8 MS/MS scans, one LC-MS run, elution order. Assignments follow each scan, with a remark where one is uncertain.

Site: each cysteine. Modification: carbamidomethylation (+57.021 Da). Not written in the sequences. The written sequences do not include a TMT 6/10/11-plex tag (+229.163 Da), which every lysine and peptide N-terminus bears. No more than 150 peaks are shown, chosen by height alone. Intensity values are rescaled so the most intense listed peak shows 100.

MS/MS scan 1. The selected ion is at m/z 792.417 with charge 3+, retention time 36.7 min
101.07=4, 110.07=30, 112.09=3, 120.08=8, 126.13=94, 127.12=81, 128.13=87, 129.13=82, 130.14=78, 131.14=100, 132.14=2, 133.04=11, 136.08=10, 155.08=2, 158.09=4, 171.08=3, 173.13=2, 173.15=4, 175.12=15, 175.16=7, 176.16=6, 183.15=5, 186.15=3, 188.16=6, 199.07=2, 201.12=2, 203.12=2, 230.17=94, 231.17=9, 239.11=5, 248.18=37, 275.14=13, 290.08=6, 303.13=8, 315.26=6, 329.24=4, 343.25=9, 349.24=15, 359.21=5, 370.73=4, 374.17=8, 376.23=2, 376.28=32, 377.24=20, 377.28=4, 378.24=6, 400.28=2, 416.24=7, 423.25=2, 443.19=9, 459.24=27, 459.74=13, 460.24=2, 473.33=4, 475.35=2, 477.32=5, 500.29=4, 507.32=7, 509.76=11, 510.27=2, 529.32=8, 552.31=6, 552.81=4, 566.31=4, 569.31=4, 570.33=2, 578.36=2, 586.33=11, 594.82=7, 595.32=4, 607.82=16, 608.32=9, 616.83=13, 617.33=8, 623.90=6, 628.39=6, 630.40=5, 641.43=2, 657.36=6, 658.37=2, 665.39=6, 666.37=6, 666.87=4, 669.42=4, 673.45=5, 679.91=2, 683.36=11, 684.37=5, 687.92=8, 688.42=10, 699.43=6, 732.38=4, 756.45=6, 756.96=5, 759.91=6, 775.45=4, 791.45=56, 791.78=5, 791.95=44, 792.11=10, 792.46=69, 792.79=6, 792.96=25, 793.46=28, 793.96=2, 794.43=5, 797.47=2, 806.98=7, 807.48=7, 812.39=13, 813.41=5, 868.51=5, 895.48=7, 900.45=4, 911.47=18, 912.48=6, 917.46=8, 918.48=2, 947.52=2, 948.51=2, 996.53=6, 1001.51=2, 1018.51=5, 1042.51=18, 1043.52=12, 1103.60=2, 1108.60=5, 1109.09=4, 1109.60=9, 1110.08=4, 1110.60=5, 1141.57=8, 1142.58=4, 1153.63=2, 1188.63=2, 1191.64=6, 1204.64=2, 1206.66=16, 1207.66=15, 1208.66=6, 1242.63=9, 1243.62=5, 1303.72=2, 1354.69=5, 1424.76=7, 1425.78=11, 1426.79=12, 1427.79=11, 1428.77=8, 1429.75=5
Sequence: MRPSTDTITVMVENSHGLR picked at isotope +2 (very high)
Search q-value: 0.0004
Labelled peaks: 110.07: imm H, 112.09: imm R-NH3, 126.13: reporter ion, 127.12: reporter ion, 128.13: reporter ion, 129.13: reporter ion, 130.14: reporter ion, 131.14: reporter ion, 132.14: reporter ion M+1, 158.09: y1-NH3, 175.12: y1, 230.17: cleaved tag, 231.17: cleaved tag M+1, 459.24: b6++, 459.74: b6++ M+1, 460.24: b6++ M+2, 500.29: b2-NH3, 509.76: b7++, 510.27: b7++ M+1, 566.31: b8++, 569.31: y5, 607.82: b9-H2O++, 608.32: b9-H2O++ M+1, 616.83: b9++, 617.33: b9++ M+1, 657.36: b10-H2O++, 666.37: b10++, 666.87: b10++ M+1, 683.36: y6, 812.39: y7, 900.45: b6-NH3, 911.47: y8, 912.48: y8 M+1, 917.46: b6, 1018.51: b7, 1042.51: y9, 1043.52: y9 M+1, 1141.57: y10, 1142.58: y10 M+1, 1242.63: y11, 1243.62: y11 M+1

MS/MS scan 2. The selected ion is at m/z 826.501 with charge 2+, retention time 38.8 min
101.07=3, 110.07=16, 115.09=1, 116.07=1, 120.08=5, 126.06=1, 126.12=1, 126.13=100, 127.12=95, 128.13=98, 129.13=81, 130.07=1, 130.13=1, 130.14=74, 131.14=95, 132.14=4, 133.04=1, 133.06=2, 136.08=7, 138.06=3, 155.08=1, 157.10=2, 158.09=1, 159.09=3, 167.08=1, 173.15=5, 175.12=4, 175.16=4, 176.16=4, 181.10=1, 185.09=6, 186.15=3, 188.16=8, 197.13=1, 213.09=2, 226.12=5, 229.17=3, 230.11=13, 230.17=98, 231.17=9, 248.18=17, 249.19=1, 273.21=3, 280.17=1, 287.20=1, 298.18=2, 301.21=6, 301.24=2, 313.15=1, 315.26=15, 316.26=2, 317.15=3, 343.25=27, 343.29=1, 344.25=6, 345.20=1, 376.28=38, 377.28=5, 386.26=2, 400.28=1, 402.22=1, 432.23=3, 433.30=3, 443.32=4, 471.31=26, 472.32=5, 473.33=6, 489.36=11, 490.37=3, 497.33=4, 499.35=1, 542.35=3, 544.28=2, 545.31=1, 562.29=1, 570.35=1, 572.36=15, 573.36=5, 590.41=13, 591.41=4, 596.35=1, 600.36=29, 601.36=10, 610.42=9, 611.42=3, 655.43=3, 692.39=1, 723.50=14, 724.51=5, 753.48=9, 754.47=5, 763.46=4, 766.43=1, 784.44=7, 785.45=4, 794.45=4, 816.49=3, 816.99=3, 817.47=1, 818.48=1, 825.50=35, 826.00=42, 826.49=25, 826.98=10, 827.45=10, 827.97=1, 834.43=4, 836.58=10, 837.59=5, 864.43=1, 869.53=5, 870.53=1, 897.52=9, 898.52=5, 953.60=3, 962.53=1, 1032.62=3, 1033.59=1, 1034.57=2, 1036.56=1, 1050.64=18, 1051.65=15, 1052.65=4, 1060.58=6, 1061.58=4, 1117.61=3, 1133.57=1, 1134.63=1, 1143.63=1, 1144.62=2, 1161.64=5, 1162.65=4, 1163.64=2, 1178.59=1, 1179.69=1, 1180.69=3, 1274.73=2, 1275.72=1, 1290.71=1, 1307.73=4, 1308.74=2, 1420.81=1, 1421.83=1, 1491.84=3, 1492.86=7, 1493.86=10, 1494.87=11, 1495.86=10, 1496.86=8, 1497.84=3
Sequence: LQEPSLYTIK picked at isotope +2 (very high)
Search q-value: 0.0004; From protein: Coatomer subunit zeta-2 (COPZ2, Q9P299); Position in protein: 38-47; Species: Homo sapiens
Labelled peaks: 101.07: imm Q, 126.12: reporter ion, 126.13: reporter ion, 127.12: reporter ion, 128.13: reporter ion, 129.13: reporter ion, 130.13: reporter ion, 130.14: reporter ion, 131.14: reporter ion, 132.14: reporter ion M+1, 136.08: imm Y, 157.10: int PS-CO, 167.08: int PS-H2O, 185.09: int PS, 230.17: cleaved tag, 231.17: cleaved tag M+1, 280.17: int PSL-H2O, 298.18: int PSL, 315.26: a1, 316.26: a1 M+1, 343.25: b1, 344.25: b1 M+1, 376.28: y1, 377.28: y1 M+1, 443.32: a2, 471.31: b2, 472.32: b2 M+1, 489.36: y2, 490.37: y2 M+1, 562.29: int PSLYT, 572.36: a3, 573.36: a3 M+1, 590.41: y3, 591.41: y3 M+1, 600.36: b3, 601.36: b3 M+1, 753.48: y4, 754.47: y4 M+1, 766.43: b5-H2O, 784.44: b5, 785.45: b5 M+1, 816.49: prec-H2O++, 816.99: prec-H2O++ M+1, 825.50: prec++, 826.00: prec++ M+1, 869.53: a6, 870.53: a6 M+1, 897.52: b6, 898.52: b6 M+1, 953.60: y6, 1032.62: y7-H2O, 1050.64: y7, 1051.65: y7 M+1, 1052.65: y7 M+2, 1060.58: b7, 1061.58: b7 M+1, 1143.63: b8-H2O, 1144.62: b8-NH3, 1161.64: b8, 1162.65: b8 M+1, 1179.69: y8, 1180.69: y8 M+1, 1274.73: b9, 1275.72: b9 M+1, 1290.71: y9-NH3, 1307.73: y9, 1308.74: y9 M+1

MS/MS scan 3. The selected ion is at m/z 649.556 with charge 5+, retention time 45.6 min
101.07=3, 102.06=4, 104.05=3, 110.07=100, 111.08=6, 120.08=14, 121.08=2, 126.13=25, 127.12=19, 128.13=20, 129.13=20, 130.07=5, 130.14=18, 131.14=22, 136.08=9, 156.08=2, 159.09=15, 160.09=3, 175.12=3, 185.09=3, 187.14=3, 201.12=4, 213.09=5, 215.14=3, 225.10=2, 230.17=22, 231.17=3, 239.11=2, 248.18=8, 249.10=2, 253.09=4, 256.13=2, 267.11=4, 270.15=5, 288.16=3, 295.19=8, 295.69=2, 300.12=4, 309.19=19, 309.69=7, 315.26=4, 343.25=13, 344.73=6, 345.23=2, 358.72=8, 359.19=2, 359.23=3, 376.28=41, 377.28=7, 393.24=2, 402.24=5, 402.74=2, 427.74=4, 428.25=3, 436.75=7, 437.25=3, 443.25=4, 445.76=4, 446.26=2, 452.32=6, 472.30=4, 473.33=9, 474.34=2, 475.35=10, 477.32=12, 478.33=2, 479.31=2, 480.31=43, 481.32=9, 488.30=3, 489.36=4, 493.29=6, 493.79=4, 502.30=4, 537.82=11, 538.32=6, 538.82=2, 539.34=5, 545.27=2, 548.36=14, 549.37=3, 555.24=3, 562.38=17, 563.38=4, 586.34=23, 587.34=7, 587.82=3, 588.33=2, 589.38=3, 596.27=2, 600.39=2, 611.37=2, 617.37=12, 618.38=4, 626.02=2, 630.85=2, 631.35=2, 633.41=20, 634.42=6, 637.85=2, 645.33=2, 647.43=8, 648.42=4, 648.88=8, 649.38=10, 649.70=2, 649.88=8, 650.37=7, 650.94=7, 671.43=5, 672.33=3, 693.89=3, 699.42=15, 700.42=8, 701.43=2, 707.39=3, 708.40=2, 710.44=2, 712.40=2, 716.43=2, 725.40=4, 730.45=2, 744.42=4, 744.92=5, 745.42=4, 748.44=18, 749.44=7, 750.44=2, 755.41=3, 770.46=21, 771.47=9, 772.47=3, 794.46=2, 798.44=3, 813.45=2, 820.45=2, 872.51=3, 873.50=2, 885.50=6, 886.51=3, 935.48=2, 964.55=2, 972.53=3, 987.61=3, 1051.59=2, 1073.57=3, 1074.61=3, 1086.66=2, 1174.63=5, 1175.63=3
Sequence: LHHVSSLAWLDEHTLVTTSHDASVK picked at isotope +2 (very high)
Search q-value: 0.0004; From protein: WD repeat-containing protein 1 (WDR1, O75083); Position in protein: 576-600; Species: Homo sapiens
Labelled peaks: 102.06: imm E, 110.07: imm H, 111.08: imm H M+1, 126.13: reporter ion, 127.12: reporter ion, 128.13: reporter ion, 129.13: reporter ion, 130.14: reporter ion, 131.14: reporter ion, 159.09: imm W, 160.09: imm W M+1, 187.14: int TL-CO, 201.12: int SL, 215.14: int TL, 225.10: int SH, 230.17: cleaved tag, 231.17: cleaved tag M+1, 239.11: int HT, 249.10: int EH-H2O, 253.09: int HD, 267.11: int EH, 270.15: int SSL-H2O, 288.16: int SSL, 309.19: b3++, 309.69: b3++ M+1, 315.26: a1, 343.25: b1, 358.72: b4++, 359.19: int SSLA, 359.23: b4++ M+1, 376.28: y1, 377.28: y1 M+1, 393.24: b5-H2O++, 402.24: b5++, 402.74: b5++ M+1, 436.75: b6-H2O++, 437.25: b6-H2O++ M+1, 443.25: y6++, 445.76: b6++, 446.26: b6++ M+1, 452.32: a2, 475.35: y2, 480.31: b2, 481.32: b2 M+1, 493.29: b7-H2O++, 493.79: b7-H2O++ M+1, 502.30: b7++, 537.82: b8++, 538.32: b8++ M+1, 538.82: b8++ M+2, 562.38: y3, 563.38: y3 M+1, 587.82: y9++, 589.38: a3, 617.37: b3, 618.38: b3 M+1, 630.85: b9++, 631.35: b9++ M+1, 633.41: y4, 634.42: y4 M+1, 693.89: y11++, 744.42: y12++, 744.92: b11++, 745.42: b11++ M+1, 748.44: y5, 749.44: y5 M+1, 885.50: y6, 886.51: y6 M+1, 972.53: y7, 1073.57: y8, 1174.63: y9, 1175.63: y9 M+1

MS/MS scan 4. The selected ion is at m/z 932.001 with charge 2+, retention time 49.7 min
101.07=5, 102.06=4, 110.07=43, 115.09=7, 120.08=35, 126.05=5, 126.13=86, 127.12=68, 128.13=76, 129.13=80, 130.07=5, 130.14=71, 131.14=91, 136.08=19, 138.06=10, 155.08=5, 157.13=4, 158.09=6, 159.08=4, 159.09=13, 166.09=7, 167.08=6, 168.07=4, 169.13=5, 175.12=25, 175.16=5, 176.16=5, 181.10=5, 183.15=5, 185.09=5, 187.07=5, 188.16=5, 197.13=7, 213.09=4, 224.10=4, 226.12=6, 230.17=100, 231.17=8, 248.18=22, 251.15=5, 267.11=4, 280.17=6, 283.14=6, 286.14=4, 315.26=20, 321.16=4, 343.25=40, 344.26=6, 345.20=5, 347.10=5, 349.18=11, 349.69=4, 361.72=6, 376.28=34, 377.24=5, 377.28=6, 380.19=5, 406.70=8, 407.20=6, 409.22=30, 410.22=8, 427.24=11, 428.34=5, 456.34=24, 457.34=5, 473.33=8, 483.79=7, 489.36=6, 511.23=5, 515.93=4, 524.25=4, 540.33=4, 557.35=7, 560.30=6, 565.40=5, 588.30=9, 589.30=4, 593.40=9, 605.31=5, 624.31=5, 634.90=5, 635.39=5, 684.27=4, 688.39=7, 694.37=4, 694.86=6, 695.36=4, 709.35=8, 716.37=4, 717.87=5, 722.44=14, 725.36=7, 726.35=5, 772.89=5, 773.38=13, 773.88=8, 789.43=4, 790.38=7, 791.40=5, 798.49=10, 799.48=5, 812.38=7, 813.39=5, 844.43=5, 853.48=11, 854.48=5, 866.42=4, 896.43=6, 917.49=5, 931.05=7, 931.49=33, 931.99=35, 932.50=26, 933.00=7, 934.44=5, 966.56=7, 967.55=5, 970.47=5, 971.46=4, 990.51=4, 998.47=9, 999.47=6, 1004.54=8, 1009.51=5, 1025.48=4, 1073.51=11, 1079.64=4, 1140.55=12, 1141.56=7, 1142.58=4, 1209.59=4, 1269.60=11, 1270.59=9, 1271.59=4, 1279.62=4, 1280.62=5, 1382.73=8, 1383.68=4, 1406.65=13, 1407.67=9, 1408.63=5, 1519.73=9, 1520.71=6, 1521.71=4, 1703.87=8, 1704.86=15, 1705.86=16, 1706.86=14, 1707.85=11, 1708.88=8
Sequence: LLHEMILVCDAYR picked at isotope +1 (very high)
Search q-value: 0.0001; From protein: Coatomer subunit beta (COPB1, P53618); Position in protein: 94-106; Species: Homo sapiens
Labelled peaks: 102.06: imm E, 110.07: imm H, 126.13: reporter ion, 127.12: reporter ion, 128.13: reporter ion, 129.13: reporter ion, 130.14: reporter ion, 131.14: reporter ion, 136.08: imm Y, 158.09: y1-NH3, 175.12: y1, 230.17: cleaved tag, 231.17: cleaved tag M+1, 315.26: a1, 321.16: y2-NH3, 343.25: b1, 344.26: b1 M+1, 347.10: int CDA, 380.19: int LHE, 409.22: y3, 410.22: y3 M+1, 428.34: a2, 456.34: b2, 457.34: b2 M+1, 483.79: b6++, 511.23: int LHEM, 524.25: y4, 540.33: b7++, 565.40: a3, 593.40: b3, 684.27: y5, 722.44: b4, 853.48: b5, 854.48: b5 M+1, 896.43: y7, 931.49: prec++, 931.99: prec++ M+1, 932.50: prec++ M+2, 933.00: prec++ M+3, 966.56: b6, 1009.51: y8, 1079.64: b7, 1140.55: y9, 1141.56: y9 M+1, 1269.60: y10, 1406.65: y11, 1519.73: y12

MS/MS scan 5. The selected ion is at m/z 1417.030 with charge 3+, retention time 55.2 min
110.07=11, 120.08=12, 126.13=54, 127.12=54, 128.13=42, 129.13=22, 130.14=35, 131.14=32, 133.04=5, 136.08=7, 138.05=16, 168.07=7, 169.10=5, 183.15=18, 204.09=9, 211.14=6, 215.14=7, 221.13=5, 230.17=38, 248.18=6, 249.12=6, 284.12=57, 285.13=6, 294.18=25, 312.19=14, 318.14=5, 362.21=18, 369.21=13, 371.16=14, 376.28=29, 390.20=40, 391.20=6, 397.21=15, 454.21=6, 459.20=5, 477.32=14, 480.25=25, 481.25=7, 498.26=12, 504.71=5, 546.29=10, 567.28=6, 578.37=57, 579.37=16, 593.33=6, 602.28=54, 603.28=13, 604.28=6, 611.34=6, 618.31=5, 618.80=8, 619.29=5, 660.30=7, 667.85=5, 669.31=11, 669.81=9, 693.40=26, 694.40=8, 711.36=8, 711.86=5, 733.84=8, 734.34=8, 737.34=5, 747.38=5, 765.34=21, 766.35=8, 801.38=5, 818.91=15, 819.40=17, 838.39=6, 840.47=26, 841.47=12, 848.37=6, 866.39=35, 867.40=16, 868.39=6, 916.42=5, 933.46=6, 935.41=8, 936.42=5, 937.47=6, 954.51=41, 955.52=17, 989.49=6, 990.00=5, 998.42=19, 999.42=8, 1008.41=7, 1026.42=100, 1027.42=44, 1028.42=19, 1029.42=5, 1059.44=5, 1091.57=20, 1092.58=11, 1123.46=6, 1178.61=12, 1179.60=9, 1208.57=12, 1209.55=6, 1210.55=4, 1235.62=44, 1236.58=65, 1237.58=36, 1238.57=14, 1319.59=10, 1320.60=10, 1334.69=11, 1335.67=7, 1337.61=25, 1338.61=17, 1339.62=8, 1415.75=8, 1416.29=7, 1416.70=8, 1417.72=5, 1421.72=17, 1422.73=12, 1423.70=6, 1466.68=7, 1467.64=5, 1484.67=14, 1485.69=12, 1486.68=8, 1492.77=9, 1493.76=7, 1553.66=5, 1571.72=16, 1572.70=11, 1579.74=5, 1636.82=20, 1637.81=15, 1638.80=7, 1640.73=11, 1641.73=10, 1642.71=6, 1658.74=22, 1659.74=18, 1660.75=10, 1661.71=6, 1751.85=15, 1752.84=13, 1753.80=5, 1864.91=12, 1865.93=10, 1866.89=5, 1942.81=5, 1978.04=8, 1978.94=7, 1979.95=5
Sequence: CPDYTCPITFSSPADITILLDGSASVGSHNFDTTK picked at isotope +3 (very high)
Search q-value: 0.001; From protein: Collagen alpha-1(VI) chain (COL6A1, P12109); Position in protein: 815-849; Species: Homo sapiens
Labelled peaks: 110.07: imm H, 120.08: imm F, 126.13: reporter ion, 127.12: reporter ion, 128.13: reporter ion, 129.13: reporter ion, 130.14: reporter ion, 131.14: reporter ion, 133.04: imm C(cam), 136.08: imm Y, 169.10: int PA, 183.15: int PI-CO, 211.14: int PI, 215.14: int IT, 221.13: int TF-CO, 230.17: cleaved tag, 249.12: int TF, 284.12: int PAD, 285.13: int PAD M+1, 294.18: int PIT-H2O, 312.19: int PIT, 362.21: a1, 371.16: int SPAD, 376.28: y1, 390.20: b1, 391.20: b1 M+1, 397.21: int PADI, 477.32: y2, 498.26: int PADIT, 546.29: y7++, 578.37: y3, 579.37: y3 M+1, 602.28: b3, 603.28: b3 M+1, 618.31: y9++, 667.85: y10++, 693.40: y4, 694.40: y4 M+1, 711.36: y11++, 737.34: a4, 765.34: b4, 766.35: b4 M+1, 818.91: y14++, 819.40: y14++ M+1, 840.47: y5, 841.47: y5 M+1, 848.37: b5-H2O, 866.39: b5, 867.40: b5 M+1, 937.47: y6-NH3, 954.51: y6, 955.52: y6 M+1, 998.42: a6, 999.42: a6 M+1, 1008.41: b6-H2O, 1026.42: b6, 1027.42: b6 M+1, 1028.42: b6 M+2, 1029.42: b6 M+3, 1091.57: y7, 1092.58: y7 M+1, 1123.46: b7, 1178.61: y8, 1208.57: a8, 1235.62: y9, 1236.58: b8, 1237.58: b8 M+1, 1319.59: b9-H2O, 1320.60: b9-H2O M+1, 1334.69: y10, 1337.61: b9, 1338.61: b9 M+1, 1339.62: b9 M+2, 1421.72: y11, 1422.73: y11 M+1, 1466.68: b10-H2O, 1484.67: b10, 1492.77: y12, 1493.76: y12 M+1, 1571.72: b11, 1636.82: y14, 1637.81: y14 M+1, 1640.73: b12-H2O, 1641.73: b12-H2O M+1, 1658.74: b12, 1659.74: b12 M+1, 1660.75: b12 M+2, 1751.85: y15, 1864.91: y16, 1865.93: y16 M+1, 1978.04: y17

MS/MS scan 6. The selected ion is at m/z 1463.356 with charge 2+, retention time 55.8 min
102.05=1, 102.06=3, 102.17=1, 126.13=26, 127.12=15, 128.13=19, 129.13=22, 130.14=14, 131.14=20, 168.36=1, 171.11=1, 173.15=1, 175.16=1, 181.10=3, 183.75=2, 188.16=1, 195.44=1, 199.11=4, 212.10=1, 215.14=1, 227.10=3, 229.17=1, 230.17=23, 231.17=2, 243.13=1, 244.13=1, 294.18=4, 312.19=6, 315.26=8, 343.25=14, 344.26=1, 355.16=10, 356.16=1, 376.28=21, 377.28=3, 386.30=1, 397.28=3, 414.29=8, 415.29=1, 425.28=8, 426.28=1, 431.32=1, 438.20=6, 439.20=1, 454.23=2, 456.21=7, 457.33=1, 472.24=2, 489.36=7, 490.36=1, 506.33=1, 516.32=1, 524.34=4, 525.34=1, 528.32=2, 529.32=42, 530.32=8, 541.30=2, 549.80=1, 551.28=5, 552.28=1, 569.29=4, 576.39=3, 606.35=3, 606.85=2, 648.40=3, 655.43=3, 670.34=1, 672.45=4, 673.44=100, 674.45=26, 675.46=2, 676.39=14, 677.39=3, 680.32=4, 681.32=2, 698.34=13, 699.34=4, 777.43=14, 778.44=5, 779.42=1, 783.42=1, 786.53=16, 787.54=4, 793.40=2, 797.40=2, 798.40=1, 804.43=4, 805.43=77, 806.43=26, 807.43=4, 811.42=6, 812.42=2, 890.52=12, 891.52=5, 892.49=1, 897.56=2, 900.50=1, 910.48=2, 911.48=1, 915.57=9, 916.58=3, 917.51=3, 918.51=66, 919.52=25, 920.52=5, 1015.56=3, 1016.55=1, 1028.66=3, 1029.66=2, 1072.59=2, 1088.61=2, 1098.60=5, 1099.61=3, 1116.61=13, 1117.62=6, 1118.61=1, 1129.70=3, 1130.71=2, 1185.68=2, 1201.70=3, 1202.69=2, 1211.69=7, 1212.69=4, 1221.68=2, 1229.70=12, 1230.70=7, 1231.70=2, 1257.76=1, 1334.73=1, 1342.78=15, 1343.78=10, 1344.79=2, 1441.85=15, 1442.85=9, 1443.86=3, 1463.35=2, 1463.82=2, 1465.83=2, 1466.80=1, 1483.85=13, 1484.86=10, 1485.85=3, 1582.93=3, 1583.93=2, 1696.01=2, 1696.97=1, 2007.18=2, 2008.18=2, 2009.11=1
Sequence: IADFELPTIIVPEQTIEIPSIK picked at isotope +1 (very high)
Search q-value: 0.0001; From protein: Apolipoprotein B-100 (APOB, P04114); Position in protein: 3847-3868; Species: Homo sapiens
Labelled peaks: 126.13: reporter ion, 127.12: reporter ion, 128.13: reporter ion, 129.13: reporter ion, 130.14: reporter ion, 131.14: reporter ion, 171.11: int PT-CO, 181.10: int PT-H2O, 199.11: int PT, 215.14: int TI, 227.10: int PE, 230.17: cleaved tag, 231.17: cleaved tag M+1, 243.13: int EL, 294.18: int LPT-H2O, 312.19: int LPT, 315.26: a1, 343.25: b1, 344.26: b1 M+1, 355.16: int PEQ, 356.16: int PEQ M+1, 376.28: y1, 377.28: y1 M+1, 386.30: a2, 414.29: b2, 415.29: b2 M+1, 425.28: int LPTI, 426.28: int LPTI M+1, 454.23: int VPEQ, 456.21: int PEQT, 472.24: int EQTI, 489.36: y2, 490.36: y2 M+1, 524.34: int PTIIV, 525.34: int PTIIV M+1, 529.32: b3, 530.32: b3 M+1, 569.29: int PEQTI, 576.39: y3, 648.40: a4, 655.43: y4-H2O, 673.44: y4, 674.45: y4 M+1, 676.39: b4, 677.39: b4 M+1, 698.34: int PEQTIE, 699.34: int PEQTIE M+1, 777.43: a5, 778.44: a5 M+1, 786.53: y5, 787.54: y5 M+1, 805.43: b5, 806.43: b5 M+1, 807.43: b5 M+2, 890.52: a6, 891.52: a6 M+1, 897.56: y6-H2O, 900.50: b6-H2O, 915.57: y6, 916.58: y6 M+1, 918.51: b6, 919.52: b6 M+1, 920.52: b6 M+2, 1015.56: b7, 1028.66: y7, 1029.66: y7 M+1, 1098.60: b8-H2O, 1099.61: b8-H2O M+1, 1116.61: b8, 1117.62: b8 M+1, 1129.70: y8, 1130.71: y8 M+1, 1201.70: a9, 1202.69: a9 M+1, 1211.69: b9-H2O, 1212.69: b9-H2O M+1, 1229.70: b9, 1230.70: b9 M+1, 1231.70: b9 M+2, 1257.76: y9, 1342.78: b10, 1343.78: b10 M+1, 1344.79: b10 M+2, 1441.85: b11, 1442.85: b11 M+1, 1443.86: b11 M+2, 1483.85: y11, 1484.86: y11 M+1, 1485.85: y11 M+2, 1582.93: y12, 1583.93: y12 M+1, 1696.01: y13, 2007.18: y16, 2008.18: y16 M+1

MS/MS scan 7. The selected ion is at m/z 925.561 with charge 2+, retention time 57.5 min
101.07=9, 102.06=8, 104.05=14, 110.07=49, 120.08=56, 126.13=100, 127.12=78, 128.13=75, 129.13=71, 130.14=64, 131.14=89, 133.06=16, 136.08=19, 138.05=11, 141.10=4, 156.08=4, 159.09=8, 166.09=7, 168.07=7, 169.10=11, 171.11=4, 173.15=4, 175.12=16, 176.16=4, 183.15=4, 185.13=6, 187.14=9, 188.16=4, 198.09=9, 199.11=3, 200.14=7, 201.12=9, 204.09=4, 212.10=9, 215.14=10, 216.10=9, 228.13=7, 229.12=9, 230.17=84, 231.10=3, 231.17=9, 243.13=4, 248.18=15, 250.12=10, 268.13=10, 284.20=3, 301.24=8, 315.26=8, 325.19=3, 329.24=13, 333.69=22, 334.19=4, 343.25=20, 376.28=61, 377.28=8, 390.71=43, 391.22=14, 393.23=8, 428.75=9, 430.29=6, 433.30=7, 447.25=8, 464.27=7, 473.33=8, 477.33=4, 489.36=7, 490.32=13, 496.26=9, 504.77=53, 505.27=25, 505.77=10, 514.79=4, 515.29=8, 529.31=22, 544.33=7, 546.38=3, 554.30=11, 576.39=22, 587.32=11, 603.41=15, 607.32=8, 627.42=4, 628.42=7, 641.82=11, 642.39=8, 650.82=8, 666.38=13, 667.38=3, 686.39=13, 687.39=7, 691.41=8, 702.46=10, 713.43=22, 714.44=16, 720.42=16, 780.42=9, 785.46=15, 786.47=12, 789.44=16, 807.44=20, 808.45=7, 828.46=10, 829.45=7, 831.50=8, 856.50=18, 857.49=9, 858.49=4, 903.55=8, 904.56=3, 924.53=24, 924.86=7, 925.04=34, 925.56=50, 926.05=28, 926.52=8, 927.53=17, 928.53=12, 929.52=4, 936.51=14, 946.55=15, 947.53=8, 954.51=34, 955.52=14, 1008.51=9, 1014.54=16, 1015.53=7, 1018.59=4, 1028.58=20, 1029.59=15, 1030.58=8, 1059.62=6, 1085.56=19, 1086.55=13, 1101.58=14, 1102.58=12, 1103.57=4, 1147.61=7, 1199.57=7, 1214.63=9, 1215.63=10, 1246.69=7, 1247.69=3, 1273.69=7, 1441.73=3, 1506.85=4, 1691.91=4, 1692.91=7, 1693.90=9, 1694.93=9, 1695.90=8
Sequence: LFLVEDLVDSLK picked at isotope +1 (moderate); alternatively LFLVQ[Deamidated]DLVDSLK picked at isotope +1 (very low)
Labelled peaks for the first candidate: 102.06: imm E, 120.08: imm F, 126.13: reporter ion, 127.12: reporter ion, 128.13: reporter ion, 129.13: reporter ion, 130.14: reporter ion, 131.14: reporter ion, 230.17: cleaved tag, 231.17: cleaved tag M+1, 315.26: a1, 343.25: b1, 376.28: y1, 377.28: y1 M+1, 489.36: y2, 490.32: b2, 576.39: y3, 603.41: b3, 691.41: y4, 702.46: b4, 903.55: y6, 904.56: y6 M+1, 946.55: b6, 1018.59: y7, 1059.62: b7, 1246.69: y9, 1247.69: y9 M+1, 1506.85: y11

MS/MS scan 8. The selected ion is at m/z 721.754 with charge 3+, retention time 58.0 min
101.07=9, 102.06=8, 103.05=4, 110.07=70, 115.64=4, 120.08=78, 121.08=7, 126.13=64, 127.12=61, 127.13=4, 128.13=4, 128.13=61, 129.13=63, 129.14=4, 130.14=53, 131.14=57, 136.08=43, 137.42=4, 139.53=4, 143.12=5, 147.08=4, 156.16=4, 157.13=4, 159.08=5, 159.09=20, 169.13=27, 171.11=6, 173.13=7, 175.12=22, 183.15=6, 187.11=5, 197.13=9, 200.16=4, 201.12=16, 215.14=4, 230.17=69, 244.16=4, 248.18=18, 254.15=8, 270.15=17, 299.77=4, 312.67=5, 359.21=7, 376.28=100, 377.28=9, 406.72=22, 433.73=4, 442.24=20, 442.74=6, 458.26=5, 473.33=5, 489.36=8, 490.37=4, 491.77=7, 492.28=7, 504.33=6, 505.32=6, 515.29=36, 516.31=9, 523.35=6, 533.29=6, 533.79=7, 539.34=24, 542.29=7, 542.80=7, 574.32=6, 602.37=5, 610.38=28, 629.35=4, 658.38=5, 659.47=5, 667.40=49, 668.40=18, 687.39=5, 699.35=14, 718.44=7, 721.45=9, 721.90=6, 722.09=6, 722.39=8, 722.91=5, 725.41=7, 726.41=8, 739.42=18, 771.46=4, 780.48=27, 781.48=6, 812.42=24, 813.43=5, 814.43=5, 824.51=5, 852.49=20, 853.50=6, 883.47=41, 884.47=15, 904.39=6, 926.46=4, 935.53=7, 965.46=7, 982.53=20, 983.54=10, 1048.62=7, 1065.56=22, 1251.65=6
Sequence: EPGEGLAVTVSLIGAYK picked at isotope +1 (very high)
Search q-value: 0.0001; From protein: Procollagen C-endopeptidase enhancer 1 (PCOLCE, Q15113); Position in protein: 349-365; Species: Homo sapiens
Labelled peaks: 102.06: imm E, 126.13: reporter ion, 127.12: reporter ion, 127.13: reporter ion, 128.13: reporter ion, 128.13: reporter ion, 129.13: reporter ion, 129.14: reporter ion, 130.14: reporter ion, 131.14: reporter ion, 136.08: imm Y, 230.17: cleaved tag, 359.21: b1, 376.28: y1, 377.28: y1 M+1, 539.34: y2, 610.38: y3, 667.40: y4, 668.40: y4 M+1, 699.35: b5, 780.48: y5, 781.48: y5 M+1, 883.47: b7, 884.47: b7 M+1, 982.53: b8, 983.54: b8 M+1

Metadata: Sample organism: Homo sapiens. The sample: run type: fraction series; material: synovial tissue; mixed groups: rheumatoid arthritis pools and osteoarthritis pools; extract: high pH reversed-phase peptide fraction. Peptides were produced with trypsin as the protease. Instrument used: Q Exactive. Fragmentation used: HCD.